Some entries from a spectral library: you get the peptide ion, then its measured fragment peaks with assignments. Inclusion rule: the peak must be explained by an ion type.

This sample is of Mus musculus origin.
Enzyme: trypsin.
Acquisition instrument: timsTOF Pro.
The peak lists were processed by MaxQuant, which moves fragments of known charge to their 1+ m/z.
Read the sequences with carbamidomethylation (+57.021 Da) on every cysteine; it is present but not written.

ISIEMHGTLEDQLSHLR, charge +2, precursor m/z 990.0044
[296.193,1.3][b3-H2O] [398.147,1.9][internal EMH] [683.355,3.3][a6] [711.348,3.5][b6] [768.375,2.2][b7] [824.891,1.2][y14-NH3^2]
[833.409,3.1][y14^2] [868.461,1.3][y7] [869.414,1.0][b8] [1211.617,1.3][y10] [1226.559,1.8][b11] [1268.653,9.5][y11]
[1405.719,8.1][y12] [1536.769,3.5][y13] [1978.997,100.0][precursor]
Confidence in the match: 0.99

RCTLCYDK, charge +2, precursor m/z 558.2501
[245.111,2.6][y2-NH3] [317.138,4.1][b2] [425.196,4.0][y3] [439.124,2.8][internal CYD] [503.275,4.6][a4] [531.269,15.5][b4]
[549.731,5.5][precursor-NH3^2] [585.232,4.4][y4] [674.279,3.6][b5-NH3] [691.302,13.1][b5] [826.369,8.6][a6] [854.353,5.2][b6]
[969.386,11.7][b7] [1115.492,100.0][precursor]
Confidence in the match: 0.99